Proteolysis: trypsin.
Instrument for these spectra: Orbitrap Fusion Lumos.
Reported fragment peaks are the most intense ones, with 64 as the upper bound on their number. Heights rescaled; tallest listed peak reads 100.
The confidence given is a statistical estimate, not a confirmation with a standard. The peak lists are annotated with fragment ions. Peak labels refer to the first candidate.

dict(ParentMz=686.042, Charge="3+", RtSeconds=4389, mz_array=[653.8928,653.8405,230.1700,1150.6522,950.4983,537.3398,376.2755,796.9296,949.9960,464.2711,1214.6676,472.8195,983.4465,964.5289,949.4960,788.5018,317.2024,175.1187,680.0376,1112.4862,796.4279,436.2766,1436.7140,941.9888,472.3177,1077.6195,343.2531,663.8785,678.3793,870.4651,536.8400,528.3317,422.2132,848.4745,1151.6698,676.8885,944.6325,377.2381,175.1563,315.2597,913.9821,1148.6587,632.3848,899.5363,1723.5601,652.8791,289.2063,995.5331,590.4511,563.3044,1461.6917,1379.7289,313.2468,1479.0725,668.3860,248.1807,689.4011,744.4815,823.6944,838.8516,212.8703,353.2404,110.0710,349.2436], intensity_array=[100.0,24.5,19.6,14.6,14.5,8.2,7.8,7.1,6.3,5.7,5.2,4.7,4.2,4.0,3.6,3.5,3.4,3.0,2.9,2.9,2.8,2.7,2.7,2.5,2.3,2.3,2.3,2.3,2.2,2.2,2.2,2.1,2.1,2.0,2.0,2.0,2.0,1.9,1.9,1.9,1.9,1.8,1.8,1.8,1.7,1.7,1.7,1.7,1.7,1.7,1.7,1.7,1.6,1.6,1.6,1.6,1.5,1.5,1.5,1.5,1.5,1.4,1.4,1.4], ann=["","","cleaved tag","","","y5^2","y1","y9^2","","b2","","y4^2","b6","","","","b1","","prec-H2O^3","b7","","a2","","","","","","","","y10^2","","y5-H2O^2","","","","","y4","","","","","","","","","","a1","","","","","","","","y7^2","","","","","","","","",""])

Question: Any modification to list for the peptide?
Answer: Yes, it bears a TMT 6/10/11-plex tag on the N-terminus, carbamidomethylation on C4, a TMT 6/10/11-plex tag on K10 and a TMT 6/10/11-plex tag on K11.

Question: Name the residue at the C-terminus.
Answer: That is lysine (K).

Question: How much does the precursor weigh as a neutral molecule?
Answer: A neutral mass of 2055.104 Da follows from (m/z − 1.00728) × 3.

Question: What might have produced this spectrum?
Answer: (+229.16)-SFPC(+57.02)FDEPNK(+229.16)K(+229.16), 99%

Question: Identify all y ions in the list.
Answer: y1, y4, y5, y7, y9 and y10.

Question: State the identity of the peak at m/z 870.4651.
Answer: m/z 870.4651 = y10^2; the last 10 residues (FPCFDEPNKK), charge 2+.